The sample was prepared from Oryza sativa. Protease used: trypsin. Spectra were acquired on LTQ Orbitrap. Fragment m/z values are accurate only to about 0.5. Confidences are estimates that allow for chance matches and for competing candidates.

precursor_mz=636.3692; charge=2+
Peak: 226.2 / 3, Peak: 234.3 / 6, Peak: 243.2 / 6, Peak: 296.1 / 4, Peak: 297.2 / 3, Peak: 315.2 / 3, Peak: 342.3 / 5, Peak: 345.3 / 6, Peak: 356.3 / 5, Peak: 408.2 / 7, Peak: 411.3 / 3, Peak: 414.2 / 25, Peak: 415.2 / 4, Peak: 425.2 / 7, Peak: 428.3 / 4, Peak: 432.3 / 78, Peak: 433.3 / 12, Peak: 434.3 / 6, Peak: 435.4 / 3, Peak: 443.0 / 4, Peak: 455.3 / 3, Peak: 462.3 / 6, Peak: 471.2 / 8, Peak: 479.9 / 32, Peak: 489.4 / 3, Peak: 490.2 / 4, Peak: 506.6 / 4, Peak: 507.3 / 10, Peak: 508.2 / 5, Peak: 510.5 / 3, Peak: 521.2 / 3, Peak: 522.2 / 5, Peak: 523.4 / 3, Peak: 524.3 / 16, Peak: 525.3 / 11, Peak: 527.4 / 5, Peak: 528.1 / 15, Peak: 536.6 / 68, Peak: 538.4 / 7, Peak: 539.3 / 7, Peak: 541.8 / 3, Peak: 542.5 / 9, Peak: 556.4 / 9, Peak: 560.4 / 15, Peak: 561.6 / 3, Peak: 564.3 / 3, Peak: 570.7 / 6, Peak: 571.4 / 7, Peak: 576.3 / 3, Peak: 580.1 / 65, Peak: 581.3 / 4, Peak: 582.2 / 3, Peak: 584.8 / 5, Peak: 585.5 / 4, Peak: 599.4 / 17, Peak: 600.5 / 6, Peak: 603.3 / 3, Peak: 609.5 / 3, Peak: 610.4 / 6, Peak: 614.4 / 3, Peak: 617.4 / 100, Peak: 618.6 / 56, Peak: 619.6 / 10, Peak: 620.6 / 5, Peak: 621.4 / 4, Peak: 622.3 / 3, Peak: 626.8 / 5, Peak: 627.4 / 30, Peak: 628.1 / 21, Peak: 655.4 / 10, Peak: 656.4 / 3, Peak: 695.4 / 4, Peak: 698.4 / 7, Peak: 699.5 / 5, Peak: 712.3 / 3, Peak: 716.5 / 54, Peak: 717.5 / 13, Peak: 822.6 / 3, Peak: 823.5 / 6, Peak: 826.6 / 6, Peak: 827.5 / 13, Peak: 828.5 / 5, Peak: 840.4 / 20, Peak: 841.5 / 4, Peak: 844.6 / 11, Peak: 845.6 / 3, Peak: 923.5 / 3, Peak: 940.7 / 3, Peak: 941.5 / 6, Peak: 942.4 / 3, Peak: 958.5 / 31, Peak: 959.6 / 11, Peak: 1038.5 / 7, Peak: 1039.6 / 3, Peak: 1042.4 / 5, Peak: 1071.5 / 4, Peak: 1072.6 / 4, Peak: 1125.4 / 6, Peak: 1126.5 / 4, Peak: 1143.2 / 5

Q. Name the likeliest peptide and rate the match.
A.
#1 ISINQVGKPTSK [very strong, 99%]

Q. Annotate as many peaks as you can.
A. y6 at 617.4; y4 at 432.3; y10²⁺ at 536.6; y11²⁺ at 580.1; y7 at 716.5; y9²⁺ at 479.9; y9 at 958.5; prec-H2O²⁺ at 627.4; b8 at 840.4; y6-H2O at 599.4; y5 at 560.4; y8-NH3 at 827.5; y7+i at 717.5; y4+i at 433.3; y9+i at 959.6; y8 at 844.6; b6 at 655.4; b5 at 556.4; y5-H2O at 542.5; y7-H2O at 698.4; y6-H2O+i at 600.5; y2 at 234.3; b8-NH3 at 823.5; y8-NH3+i at 828.5; b8+i at 841.5; b3-H2O at 296.1; b4 at 428.3; y5+i at 561.6; y8+i at 845.6; b4-NH3 at 411.3; b6+i at 656.4

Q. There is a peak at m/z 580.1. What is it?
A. m/z 580.1, ion y11²⁺, the last 11 residues (SINQVGKPTSK), charge 2+.